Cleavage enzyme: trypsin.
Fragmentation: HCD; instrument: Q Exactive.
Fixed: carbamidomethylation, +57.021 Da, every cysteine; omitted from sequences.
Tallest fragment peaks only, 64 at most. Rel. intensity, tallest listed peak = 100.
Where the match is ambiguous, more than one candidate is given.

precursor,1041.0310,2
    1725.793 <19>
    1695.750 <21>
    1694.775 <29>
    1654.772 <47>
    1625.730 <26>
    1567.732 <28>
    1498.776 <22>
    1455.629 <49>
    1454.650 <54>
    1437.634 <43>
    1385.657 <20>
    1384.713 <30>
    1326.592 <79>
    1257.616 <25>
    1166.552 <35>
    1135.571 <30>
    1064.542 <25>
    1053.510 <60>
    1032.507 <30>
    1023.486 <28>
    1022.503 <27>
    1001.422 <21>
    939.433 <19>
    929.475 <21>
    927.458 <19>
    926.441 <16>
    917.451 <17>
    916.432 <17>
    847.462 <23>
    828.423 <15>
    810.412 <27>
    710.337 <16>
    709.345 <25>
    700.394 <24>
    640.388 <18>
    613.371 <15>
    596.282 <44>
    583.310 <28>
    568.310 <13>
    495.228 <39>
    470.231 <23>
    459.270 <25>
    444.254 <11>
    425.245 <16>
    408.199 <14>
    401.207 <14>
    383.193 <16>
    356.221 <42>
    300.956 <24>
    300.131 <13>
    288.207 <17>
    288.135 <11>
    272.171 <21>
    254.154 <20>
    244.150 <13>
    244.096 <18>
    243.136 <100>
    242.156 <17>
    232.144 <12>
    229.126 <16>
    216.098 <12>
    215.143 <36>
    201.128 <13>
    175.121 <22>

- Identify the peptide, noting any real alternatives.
  1) LELASLQCLNETLTSCTK (confidence 99%)

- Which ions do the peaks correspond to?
  a2	215.143
b2	243.136
b3	356.221
y3	408.199
y4	495.228
y5	596.282
y6	709.345
y7	810.412
y8	939.433
precursor-17^2	1032.507
y10	1166.552
y11	1326.592
y12-17	1437.634
y12	1454.650
y13	1567.732
y14	1654.772
y15	1725.793

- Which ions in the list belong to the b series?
  b2 and b3.

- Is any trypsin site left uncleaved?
  None present.

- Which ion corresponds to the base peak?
  m/z 243.136 is labelled b2, which refers to the first 2 residues (LE), charge 1+.